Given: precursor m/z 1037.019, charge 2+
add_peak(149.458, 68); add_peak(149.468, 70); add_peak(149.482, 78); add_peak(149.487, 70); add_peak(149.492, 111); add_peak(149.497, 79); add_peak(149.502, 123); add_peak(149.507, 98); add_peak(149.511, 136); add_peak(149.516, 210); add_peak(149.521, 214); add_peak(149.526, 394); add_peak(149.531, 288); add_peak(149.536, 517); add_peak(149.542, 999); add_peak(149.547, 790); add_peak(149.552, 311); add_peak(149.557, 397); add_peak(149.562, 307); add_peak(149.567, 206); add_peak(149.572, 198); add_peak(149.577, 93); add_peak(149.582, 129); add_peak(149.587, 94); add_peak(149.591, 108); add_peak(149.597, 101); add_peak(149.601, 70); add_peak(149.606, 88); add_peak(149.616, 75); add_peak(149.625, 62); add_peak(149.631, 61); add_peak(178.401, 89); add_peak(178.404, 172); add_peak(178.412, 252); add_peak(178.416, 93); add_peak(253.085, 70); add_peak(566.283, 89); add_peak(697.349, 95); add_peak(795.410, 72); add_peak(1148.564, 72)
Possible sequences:
* (tmtpro)-VHYENNSPFLTITSM(ox) 0.55
* something unlisted 0.45
Observed mass: 2072.023 Da
Ions assigned: {"y2+": 253.085, "b7-NH3++": 566.283, "b11-NH3++": 795.410, "b7+": 1148.564}

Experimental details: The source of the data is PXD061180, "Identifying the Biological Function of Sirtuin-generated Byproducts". Material from Homo sapiens was analysed. Sample conditions: strain: HCT116; material: cell lysate; extract: soluble fraction after 48-58 °C heat gradient; multiplexed treatments: water control, O-acetyl-ADP-ribose, ADP-ribose, nicotinamide, NAD, AMP (1 mM each). For digestion, trypsin was used. Instrument used: Orbitrap Fusion Lumos. Fragmentation used: HCD.